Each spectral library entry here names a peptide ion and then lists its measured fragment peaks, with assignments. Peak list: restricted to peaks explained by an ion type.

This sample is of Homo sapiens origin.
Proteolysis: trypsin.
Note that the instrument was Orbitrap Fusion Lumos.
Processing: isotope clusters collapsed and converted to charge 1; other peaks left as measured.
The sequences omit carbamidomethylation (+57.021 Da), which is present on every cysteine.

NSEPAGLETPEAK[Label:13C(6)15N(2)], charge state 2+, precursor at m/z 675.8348
[137.12,2] [y1-H2O],
[155.13,2] [y1],
[169.10,1] [int(PA)],
[174.09,1] [a2],
[184.07,6] [b2-H2O],
[185.06,2] [b2-NH3],
[199.11,2] [int(TP)],
[202.08,13] [b2],
[226.16,3] [y2],
[300.15,1] [int(GLE)],
[313.11,7] [b3-H2O],
[314.10,2] [b3-NH3],
[331.12,11] [b3],
[452.26,9] [y4],
[553.31,5] [y5],
[569.29,2] [int(PAGLET)],
[664.34,1] [y6-H2O],
[682.35,7] [y6],
[795.44,2] [y7],
[852.46,10] [y8],
[923.49,5] [y9],
[1002.53,2] [y10-H2O],
[1020.55,100] [y10],
[1149.59,4] [y11]
Confidence in the match: high, 99%

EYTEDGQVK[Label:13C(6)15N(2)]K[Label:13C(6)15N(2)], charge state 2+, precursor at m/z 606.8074
[136.08,11] [immonium Y],
[137.12,11] [y1-H2O],
[155.13,19] [y1],
[265.12,66] [a2],
[275.10,12] [b2-H2O],
[291.24,13] [y2],
[293.11,8] [b2],
[346.12,5] [int(TED)],
[376.15,18] [b3-H2O],
[390.31,5] [y3],
[410.23,9] [y7 2+],
[460.75,32] [y8 2+],
[542.29,13] [y9 2+],
[575.39,35] [y5],
[690.41,31] [y6],
[801.44,8] [y7-H2O],
[819.46,32] [y7],
[920.50,100] [y8]
Confidence in the match: high, 99%

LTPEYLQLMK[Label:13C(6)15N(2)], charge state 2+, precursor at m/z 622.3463
[136.08,1] [immonium Y],
[137.12,2] [y1-H2O],
[155.13,3] [y1],
[187.14,7] [a2],
[199.11,3] [int(TP)],
[215.14,6] [b2],
[227.10,6] [int(PE)],
[390.17,3] [int(PEY)],
[399.25,1] [y3],
[503.25,1] [int(PEYL)],
[527.31,1] [y4],
[565.80,2] [y9 2+],
[631.31,3] [int(PEYLQ)],
[640.40,3] [y5],
[744.40,4] [int(PEYLQL)],
[803.46,14] [y6],
[932.50,13] [y7],
[1029.55,100] [y8]
Confidence in the match: high, 99%